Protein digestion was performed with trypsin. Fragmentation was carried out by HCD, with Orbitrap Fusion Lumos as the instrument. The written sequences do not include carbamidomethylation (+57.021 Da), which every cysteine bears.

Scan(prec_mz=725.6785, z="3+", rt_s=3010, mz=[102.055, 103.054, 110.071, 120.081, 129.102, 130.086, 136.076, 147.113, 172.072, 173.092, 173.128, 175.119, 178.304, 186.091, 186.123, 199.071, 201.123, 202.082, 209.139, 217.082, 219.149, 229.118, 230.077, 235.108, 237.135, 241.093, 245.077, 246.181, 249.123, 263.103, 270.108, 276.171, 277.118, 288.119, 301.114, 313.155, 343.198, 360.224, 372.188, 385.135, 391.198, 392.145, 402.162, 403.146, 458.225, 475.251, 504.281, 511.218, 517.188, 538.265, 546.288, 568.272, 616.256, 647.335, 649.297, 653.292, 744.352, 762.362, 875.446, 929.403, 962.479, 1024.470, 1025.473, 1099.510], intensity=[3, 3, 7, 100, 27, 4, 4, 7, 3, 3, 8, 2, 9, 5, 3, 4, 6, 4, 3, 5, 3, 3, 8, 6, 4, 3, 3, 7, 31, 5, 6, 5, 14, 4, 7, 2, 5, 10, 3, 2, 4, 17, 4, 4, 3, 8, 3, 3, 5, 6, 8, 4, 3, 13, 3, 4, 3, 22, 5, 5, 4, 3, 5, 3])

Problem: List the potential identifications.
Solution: FEDFKFDLGNSLDTADNVK
Probability correct: 0.99
Next best: -

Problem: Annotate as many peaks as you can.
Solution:
mz,ion
120.081,immonium F
249.123,a2
129.102,y1-18
762.362,y7
392.145,b3
277.118,b2
647.335,y6
360.224,y3
475.251,y4
173.128,int SL-28
546.288,y5
230.077,int DN
147.113,y1
246.181,y2
301.114,int ADN
235.108,int DF-28
270.108,int DTA-18
201.123,int SL
538.265,int DFKF
276.171,int FK
875.446,y8
217.082,int DT
343.198,y3-17
929.403,b7
263.103,int DF
199.071,int DT-18
130.086,y1-17
391.198,int DFK
288.119,int DTA
403.146,int DTAD
202.082,int NS
962.479,y9
402.162,int TADN
102.055,immonium E
744.352,y7-18
372.188,int LGNS
245.077,int ED
173.092,int TA
1024.470,b8-18
229.118,int DL
504.281,int KFDL
172.072,int GN
1099.510,b9
458.225,y4-17
649.297,b5-18

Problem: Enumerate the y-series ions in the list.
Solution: y1, y2, y3, y4, y5, y6, y7, y8 and y9.

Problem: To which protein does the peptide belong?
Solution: Tyrosinase copper-binding domain-containing protein (O3P69_004988, A0AAW0UDF1), residues 438 to 456; number of other genes with the same peptide: 1.